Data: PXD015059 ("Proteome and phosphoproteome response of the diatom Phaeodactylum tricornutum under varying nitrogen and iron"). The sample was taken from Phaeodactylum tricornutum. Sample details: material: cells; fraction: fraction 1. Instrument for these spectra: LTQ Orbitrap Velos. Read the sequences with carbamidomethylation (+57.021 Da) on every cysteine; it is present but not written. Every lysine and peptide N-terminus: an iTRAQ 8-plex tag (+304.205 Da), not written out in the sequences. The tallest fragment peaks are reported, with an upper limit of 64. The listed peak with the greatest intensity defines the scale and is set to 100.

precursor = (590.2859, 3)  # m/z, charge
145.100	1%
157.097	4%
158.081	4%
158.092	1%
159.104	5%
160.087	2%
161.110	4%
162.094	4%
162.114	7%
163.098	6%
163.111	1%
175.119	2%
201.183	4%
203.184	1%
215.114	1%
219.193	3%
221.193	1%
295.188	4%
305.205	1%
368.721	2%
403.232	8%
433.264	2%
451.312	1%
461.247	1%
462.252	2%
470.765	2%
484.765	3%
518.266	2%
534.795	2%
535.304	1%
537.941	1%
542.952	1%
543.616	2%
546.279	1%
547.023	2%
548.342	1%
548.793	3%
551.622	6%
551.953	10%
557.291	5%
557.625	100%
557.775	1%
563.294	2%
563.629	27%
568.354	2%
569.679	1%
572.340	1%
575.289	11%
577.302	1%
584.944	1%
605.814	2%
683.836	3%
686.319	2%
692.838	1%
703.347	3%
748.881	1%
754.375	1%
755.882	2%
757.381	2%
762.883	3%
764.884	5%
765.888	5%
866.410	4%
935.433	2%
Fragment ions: y1-17 158.092 | y1 175.119 | y2-17 215.114 | b2^2 295.188 | b3^2 368.721 | b4-98^2 403.232 | b1 433.264 | y4 461.247 | b5-98^2 484.765 | y5 518.266 | b6-98^2 548.793 | p-98^3 557.625 | b2-17 572.340 | y6 575.289 | b7-98^2 577.302 | b8-98^2 605.814 | y7-17 686.319 | y7 703.347 | b11-98^2 748.881 | y8 866.410 | y9-98 935.433
Sequence: QRFS[Phospho]YQGGTQGR, probability 0.99
Precursor mass error: -0.1 ppm
Cleavages seen: 9 of 11
Observed mass: 1767.836 Da
Residues the ladder does not order: T9-G11